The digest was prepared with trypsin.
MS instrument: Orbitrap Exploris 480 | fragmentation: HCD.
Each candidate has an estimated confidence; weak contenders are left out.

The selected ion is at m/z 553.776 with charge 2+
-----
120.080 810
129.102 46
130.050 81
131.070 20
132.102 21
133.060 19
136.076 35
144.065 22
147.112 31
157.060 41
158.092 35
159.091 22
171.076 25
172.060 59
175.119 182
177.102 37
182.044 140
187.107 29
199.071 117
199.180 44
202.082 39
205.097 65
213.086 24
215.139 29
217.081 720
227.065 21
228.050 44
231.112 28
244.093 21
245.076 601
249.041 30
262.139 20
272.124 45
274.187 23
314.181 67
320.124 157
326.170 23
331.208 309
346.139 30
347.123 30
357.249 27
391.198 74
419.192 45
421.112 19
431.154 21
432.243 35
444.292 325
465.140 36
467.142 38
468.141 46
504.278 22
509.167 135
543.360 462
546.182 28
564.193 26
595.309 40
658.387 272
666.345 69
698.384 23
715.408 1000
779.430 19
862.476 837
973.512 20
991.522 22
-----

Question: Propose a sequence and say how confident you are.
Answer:
- N(+0.98)EFGDVIGVR (confidence 0.99)

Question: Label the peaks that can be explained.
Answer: imm F at 120.080; y1-NH3 at 158.092; y1 at 175.119; int FG-CO at 177.102; int FG at 205.097; a2 at 217.081; b2-H2O at 227.065; b2-NH3 at 228.050; b2 at 245.076; int GDV at 272.124; y2 at 274.187; y3-NH3 at 314.181; int FGD at 320.124; y3 at 331.208; int FGDV at 419.192; b4-H2O at 431.154; y4 at 444.292; y5 at 543.360; b5-H2O at 546.182; b5 at 564.193; y6 at 658.387; y7-NH3 at 698.384; y7 at 715.408; y8 at 862.476; y9-H2O at 973.512; y9 at 991.522

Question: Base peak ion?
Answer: Peak m/z 715.408 -> y7: the last 7 residues (GDVIGVR), charge 1+.